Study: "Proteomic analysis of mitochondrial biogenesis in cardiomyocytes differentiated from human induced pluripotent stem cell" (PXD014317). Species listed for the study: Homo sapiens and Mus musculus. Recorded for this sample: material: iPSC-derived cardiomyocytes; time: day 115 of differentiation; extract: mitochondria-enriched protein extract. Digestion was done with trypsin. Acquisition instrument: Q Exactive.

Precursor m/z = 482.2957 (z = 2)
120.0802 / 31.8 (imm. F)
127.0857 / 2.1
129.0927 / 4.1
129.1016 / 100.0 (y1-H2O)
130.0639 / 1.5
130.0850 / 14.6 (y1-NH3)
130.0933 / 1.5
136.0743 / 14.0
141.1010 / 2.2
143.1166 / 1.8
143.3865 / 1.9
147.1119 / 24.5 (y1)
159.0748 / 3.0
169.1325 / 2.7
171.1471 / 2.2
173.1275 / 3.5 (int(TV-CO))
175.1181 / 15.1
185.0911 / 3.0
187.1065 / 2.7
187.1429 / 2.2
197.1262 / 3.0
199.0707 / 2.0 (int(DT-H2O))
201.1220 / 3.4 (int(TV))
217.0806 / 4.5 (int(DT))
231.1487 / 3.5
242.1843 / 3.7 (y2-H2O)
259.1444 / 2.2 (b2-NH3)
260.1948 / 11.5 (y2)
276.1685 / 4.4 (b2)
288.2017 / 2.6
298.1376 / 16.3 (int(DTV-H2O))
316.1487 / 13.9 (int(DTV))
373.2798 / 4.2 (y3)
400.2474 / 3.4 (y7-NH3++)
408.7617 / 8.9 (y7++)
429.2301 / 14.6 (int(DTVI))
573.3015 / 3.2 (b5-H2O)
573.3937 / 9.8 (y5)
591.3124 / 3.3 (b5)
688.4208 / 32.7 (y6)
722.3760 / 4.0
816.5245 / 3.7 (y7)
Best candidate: FKDTVILK (near certain, 99%)
Molecular formula: C46H78N10O12
Monoisotopic mass: 962.5801 Da
Error: -3.3 ppm
Share of listed intensity explained: 81%
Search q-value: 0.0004
Protein match: Titin (TTN, Q8WZ42)
Residues: 22394-22401
Species: Homo sapiens